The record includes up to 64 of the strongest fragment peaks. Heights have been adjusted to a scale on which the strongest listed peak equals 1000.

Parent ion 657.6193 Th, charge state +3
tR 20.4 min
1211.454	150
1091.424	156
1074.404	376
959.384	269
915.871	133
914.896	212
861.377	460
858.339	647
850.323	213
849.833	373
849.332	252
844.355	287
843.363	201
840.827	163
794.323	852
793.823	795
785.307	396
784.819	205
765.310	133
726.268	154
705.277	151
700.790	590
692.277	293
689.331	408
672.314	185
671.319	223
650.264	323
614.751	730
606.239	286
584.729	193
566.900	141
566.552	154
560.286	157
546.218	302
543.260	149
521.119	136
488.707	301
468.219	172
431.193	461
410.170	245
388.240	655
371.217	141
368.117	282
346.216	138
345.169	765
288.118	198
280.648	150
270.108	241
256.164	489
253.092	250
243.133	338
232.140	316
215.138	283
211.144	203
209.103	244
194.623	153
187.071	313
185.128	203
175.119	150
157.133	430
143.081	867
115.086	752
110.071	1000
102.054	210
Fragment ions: 175.119 -> y1; 232.140 -> y2; 388.240 -> y3; 194.623 -> y3++; 560.286 -> y5; 280.648 -> y5++; 689.331 -> y6; 345.169 -> y6++; 861.377 -> y8; 431.193 -> y8++; 488.707 -> y9++; 1091.424 -> y10; 546.218 -> y10++; 614.751 -> y11++; 650.264 -> y12++; 700.790 -> y13++; 765.310 -> y14++; 793.823 -> y15++; 858.339 -> y16++; 914.896 -> y17++; 143.081 -> b2; 256.164 -> b3; 672.314 -> b7; 371.217 -> y3-NH3; 243.133 -> y4-H2O++; 543.260 -> y5-NH3; 671.319 -> y6-H2O; 843.363 -> y8-H2O; 844.355 -> y8-NH3; 959.384 -> y9-NH3; 1074.404 -> y10-NH3; 1211.454 -> y11-NH3; 606.239 -> y11-NH3++; 692.277 -> y13-NH3++; 784.819 -> y15-H2O++; 785.307 -> y15-NH3++; 849.332 -> y16-H2O++; 849.833 -> y16-NH3++; 115.086 -> a2; 157.133 -> int AL-CO; 185.128 -> int AL; 187.071 -> int EG; 209.103 -> int AH; 253.092 -> int HD; 270.108 -> int GET-H2O; 288.118 -> int GET; 368.117 -> int HDD; 102.054 -> imm(E); 110.071 -> imm(H); 794.323 -> y15++ M+1
Peptide matches:
1) AALEGETAHDDGDEGDRGR (confidence 0.99)
Mods: none
Calculated monoisotopic mass: 1969.8362 Da
Explained intensity: 88%
Bond coverage: 15 of 18
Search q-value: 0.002
Neutral mass: 1969.836 Da

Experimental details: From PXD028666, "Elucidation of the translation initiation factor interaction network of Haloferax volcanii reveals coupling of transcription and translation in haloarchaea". The sample was prepared from Haloferax volcanii. Experimental condition: material: cytoplasmic extract, nickel affinity eluate; extract: His6-tag co-affinity isolation, tryptic digest. The protein sample was treated with trypsin for digestion. Precursors were fragmented using HCD; instrument: LTQ Orbitrap Velos.